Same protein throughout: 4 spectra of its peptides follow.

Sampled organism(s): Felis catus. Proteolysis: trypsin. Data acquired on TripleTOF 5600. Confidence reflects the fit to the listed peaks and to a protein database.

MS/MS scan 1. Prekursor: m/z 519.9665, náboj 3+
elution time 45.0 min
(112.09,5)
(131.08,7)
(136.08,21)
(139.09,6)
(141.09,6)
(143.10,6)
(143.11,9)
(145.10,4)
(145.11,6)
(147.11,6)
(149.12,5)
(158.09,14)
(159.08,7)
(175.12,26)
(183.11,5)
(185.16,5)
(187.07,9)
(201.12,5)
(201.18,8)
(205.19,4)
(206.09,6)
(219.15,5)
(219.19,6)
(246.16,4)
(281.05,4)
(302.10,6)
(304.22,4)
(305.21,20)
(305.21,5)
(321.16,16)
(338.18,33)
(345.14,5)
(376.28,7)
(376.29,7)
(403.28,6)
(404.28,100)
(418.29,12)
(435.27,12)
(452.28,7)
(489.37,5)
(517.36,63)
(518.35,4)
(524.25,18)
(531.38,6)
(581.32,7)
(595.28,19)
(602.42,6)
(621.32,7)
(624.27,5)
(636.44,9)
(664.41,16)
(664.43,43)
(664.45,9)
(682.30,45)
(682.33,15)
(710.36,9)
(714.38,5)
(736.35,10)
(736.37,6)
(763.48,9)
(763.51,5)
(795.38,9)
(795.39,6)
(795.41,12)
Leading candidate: [iTRAQ8plex]-VIFVISAGEYR
Certainty: 0.99
Ions assigned:
175.12: y1 +R
338.18: y2 +Y
524.25: y4 +GE
595.28: y5 +A
682.30: y6 +S
795.39: y7 +I
404.28: b1 +[iTRAQ8plex]-V
517.36: b2 +I
664.43: b3 +F
763.51: b4 +V
158.09: y1-NH3
321.16: y2-NH3
376.29: a1
489.37: a2
636.44: a3
131.08: SA-CO internal
159.08: SA internal
183.11: IS-H2O internal
187.07: GE internal
201.12: IS internal
136.08: imm. Y
305.21: tag ion

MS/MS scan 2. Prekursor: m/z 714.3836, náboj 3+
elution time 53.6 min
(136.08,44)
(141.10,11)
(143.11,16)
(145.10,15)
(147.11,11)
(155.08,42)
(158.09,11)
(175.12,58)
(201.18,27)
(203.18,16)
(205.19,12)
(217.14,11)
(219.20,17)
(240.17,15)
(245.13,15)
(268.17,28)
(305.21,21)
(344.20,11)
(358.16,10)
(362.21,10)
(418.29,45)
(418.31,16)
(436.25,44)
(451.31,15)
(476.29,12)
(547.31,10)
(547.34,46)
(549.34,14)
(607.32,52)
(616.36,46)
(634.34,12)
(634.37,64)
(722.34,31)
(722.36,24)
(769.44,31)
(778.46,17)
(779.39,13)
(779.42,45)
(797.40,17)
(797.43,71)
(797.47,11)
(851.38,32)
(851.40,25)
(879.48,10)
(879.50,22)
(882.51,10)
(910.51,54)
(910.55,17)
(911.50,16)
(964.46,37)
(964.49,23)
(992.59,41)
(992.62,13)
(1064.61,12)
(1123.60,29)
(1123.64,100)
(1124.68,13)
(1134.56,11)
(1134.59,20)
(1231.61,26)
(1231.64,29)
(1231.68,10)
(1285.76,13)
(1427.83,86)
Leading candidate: [iTRAQ8plex]-LESYLPGILEDMTSIR
Certainty: 0.99
Ions assigned:
175.12: y1 +R
476.29: y4 +TSI
607.32: y5 +M
722.34: y6 +D
851.40: y7 +E
964.49: y8 +L
1134.59: y10 +GI
1231.64: y11 +P
418.29: b1 +[iTRAQ8plex]-L
547.34: b2 +E
634.37: b3 +S
797.43: b4 +Y
910.51: b5 +L
1064.61: b7 +PG
158.09: y1-NH3
616.36: b3-H2O
779.42: b4-H2O
769.44: a4
155.08: PG internal
268.17: LPG internal
358.16: LED internal
136.08: imm. Y
305.21: tag ion

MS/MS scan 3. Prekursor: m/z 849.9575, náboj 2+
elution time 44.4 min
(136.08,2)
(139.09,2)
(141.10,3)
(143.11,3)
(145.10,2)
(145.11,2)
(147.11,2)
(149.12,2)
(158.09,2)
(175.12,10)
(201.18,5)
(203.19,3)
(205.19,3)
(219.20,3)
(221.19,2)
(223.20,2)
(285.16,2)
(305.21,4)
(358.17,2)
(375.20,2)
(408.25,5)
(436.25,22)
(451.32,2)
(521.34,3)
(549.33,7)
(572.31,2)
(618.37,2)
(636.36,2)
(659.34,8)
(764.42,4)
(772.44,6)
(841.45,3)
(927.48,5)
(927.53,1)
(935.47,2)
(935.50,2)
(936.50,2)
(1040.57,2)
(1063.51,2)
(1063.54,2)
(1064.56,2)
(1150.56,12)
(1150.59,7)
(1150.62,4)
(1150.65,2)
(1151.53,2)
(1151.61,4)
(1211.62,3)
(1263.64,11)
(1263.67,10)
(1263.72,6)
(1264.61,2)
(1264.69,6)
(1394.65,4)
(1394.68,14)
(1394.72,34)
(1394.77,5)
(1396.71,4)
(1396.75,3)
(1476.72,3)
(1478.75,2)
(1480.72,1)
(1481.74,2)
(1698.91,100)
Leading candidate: [iTRAQ8plex]-MLSQYLGNIAER
Certainty: 0.99
Ions assigned:
175.12: y1 +R
375.20: y3 +AE
659.34: y6 +GNI
772.44: y7 +L
935.50: y8 +Y
1063.54: y9 +Q
1150.59: y10 +S
1263.67: y11 +L
436.25: b1 +[iTRAQ8plex]-M
549.33: b2 +L
636.36: b3 +S
764.42: b4 +Q
927.48: b5 +Y
1040.57: b6 +L
1211.62: b8 +GN
158.09: y1-NH3
358.17: y3-NH3
618.37: b3-H2O
408.25: a1
521.34: a2
841.45: prec-NH3^2
1698.91: prec
136.08: imm. Y
305.21: tag ion

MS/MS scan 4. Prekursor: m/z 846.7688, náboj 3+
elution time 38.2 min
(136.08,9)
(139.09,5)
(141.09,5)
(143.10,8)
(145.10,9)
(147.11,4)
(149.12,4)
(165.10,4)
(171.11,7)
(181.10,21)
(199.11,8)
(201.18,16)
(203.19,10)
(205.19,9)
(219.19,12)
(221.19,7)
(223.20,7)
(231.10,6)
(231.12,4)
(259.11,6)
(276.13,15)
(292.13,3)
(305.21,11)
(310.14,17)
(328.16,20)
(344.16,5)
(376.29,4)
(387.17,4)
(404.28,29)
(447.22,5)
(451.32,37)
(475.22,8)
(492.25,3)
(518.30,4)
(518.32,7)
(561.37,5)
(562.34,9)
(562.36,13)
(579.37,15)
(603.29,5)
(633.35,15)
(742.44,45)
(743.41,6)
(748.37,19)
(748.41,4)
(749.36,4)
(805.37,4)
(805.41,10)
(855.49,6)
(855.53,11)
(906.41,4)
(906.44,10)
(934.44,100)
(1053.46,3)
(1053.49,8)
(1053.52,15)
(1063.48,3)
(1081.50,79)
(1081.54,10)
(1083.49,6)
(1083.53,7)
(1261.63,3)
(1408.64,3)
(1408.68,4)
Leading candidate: [iTRAQ8plex]-VNDDGEFPTEFQIYQK[iTRAQ8plex]
Certainty: 0.99
Ions assigned:
451.32: y1 +K[iTRAQ8plex]
579.37: y2 +Q
742.44: y3 +Y
855.53: y4 +I
404.28: b1 +[iTRAQ8plex]-V
518.32: b2 +N
633.35: b3 +D
748.37: b4 +D
934.44: b6 +GE
1081.50: b7 +F
1408.64: b10 +PTE
561.37: y2-H2O
1063.48: b7-H2O
376.29: a1
906.44: a6
181.10: PT-H2O internal
199.11: PT internal
276.13: FQ internal
136.08: imm. Y
305.21: tag ion

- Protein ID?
  VWFA domain-containing protein (COL6A6, A0ABI7ZNB0).